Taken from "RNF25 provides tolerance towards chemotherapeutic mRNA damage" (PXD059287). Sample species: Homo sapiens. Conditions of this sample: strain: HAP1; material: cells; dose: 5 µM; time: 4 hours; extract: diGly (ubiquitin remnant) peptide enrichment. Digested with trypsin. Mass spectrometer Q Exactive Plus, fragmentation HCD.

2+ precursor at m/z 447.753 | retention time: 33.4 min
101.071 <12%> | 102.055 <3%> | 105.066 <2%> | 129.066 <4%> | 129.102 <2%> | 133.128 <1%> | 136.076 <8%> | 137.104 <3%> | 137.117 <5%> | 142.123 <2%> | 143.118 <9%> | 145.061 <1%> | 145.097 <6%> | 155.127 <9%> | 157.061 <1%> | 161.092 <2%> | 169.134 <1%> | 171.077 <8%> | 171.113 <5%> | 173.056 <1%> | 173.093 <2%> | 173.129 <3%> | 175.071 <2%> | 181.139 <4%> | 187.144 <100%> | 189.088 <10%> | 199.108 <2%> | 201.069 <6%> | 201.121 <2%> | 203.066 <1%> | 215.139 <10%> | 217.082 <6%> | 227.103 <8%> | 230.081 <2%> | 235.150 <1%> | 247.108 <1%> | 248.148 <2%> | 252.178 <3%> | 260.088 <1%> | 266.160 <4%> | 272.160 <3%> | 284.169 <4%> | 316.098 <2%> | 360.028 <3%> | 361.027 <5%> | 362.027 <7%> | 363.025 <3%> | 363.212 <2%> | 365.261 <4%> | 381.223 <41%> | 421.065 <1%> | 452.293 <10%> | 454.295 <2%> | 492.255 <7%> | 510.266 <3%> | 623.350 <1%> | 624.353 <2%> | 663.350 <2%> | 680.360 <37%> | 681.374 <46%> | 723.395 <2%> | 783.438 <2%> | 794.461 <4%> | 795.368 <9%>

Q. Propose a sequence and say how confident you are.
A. TLGIEPEK[Label:13C(6)15N(2)] (near certain, 99%)

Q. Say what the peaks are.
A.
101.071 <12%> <?> | 102.055 <3%> <immonium E> | 105.066 <2%> <?> | 129.066 <4%> <?> | 129.102 <2%> <?> | 133.128 <1%> <?> | 136.076 <8%> <?> | 137.104 <3%> <?> | 137.117 <5%> <y1-H2O> | 142.123 <2%> <?> | 143.118 <9%> <internal LG-CO> | 145.061 <1%> <?> | 145.097 <6%> <?> | 155.127 <9%> <y1> | 157.061 <1%> <?> | 161.092 <2%> <?> | 169.134 <1%> <?> | 171.077 <8%> <?> | 171.113 <5%> <internal LG> | 173.056 <1%> <?> | 173.093 <2%> <?> | 173.129 <3%> <?> | 175.071 <2%> <?> | 181.139 <4%> <?> | 187.144 <100%> <a2> | 189.088 <10%> <?> | 199.108 <2%> <internal EP-CO> | 201.069 <6%> <?> | 201.121 <2%> <?> | 203.066 <1%> <?> | 215.139 <10%> <b2> | 217.082 <6%> <?> | 227.103 <8%> <internal EP> | 230.081 <2%> <?> | 235.150 <1%> <?> | 247.108 <1%> <?> | 248.148 <2%> <?> | 252.178 <3%> <?> | 260.088 <1%> <?> | 266.160 <4%> <y2-H2O> | 272.160 <3%> <b3> | 284.169 <4%> <y2> | 316.098 <2%> <?> | 360.028 <3%> <?> | 361.027 <5%> <?> | 362.027 <7%> <?> | 363.025 <3%> <?> | 363.212 <2%> <y3-H2O> | 365.261 <4%> <?> | 381.223 <41%> <y3> | 421.065 <1%> <?> | 452.293 <10%> <?> | 454.295 <2%> <?> | 492.255 <7%> <y4-H2O> | 510.266 <3%> <y4> | 623.350 <1%> <y5> | 624.353 <2%> <?> | 663.350 <2%> <y6-NH3> | 680.360 <37%> <?> | 681.374 <46%> <?> | 723.395 <2%> <?> | 783.438 <2%> <?> | 794.461 <4%> <?> | 795.368 <9%> <?>